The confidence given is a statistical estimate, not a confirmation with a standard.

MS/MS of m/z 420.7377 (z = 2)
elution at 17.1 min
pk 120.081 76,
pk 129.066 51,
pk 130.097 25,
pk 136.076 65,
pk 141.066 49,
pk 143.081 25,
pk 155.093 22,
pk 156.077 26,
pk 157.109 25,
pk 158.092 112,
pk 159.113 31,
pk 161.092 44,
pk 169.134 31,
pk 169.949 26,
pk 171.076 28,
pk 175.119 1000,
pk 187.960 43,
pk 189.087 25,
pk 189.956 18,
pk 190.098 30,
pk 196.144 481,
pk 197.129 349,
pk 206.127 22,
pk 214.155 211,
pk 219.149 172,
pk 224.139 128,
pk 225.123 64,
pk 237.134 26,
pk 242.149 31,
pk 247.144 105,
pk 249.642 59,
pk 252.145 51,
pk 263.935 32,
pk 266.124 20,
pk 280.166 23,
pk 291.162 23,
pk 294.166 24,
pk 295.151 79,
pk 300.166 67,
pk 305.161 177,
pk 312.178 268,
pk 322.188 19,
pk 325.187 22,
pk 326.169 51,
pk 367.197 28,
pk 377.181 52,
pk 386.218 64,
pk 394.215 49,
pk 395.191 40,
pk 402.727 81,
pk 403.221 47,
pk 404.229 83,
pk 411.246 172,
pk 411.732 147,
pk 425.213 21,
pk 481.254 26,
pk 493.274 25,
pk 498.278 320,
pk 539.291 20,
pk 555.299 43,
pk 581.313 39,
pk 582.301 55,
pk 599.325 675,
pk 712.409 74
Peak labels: 157.109: y1-H2O | 158.092: y1-NH3 | 161.092: internal TS-CO | 171.076: internal TS-H2O | 175.119: y1 | 189.087: internal TS | 214.155: a2 | 224.139: b2-H2O | 225.123: b2-NH3 | 237.134: internal VH | 242.149: b2 | 249.642: y4++ | 291.162: y5-H2O++ | 294.166: y2-H2O | 295.151: y2-NH3 | 300.166: y5++ | 312.178: y2 | 325.187: b3-H2O | 326.169: b3-NH3 | 394.215: y3-NH3 | 411.246: y3 | 411.732: p-H2O++ | 425.213: internal TSVH | 481.254: y4-NH3 | 498.278: y4 | 581.313: y5-H2O | 582.301: y5-NH3 | 599.325: y5 | 712.409: y6
Candidates:
* QLTSVHR: confident, 99%
Mods: none
Chemical formula: C35H61N13O11
Calculated monoisotopic mass: 839.4613 Da
Precursor error: -0.6 ppm
Explained intensity: 61%
Cleavages seen: 6 of 6
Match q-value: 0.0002
Taxon: Salpingoeca rosetta
Residues whose order the peaks leave open: none

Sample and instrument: The digest was prepared with trypsin.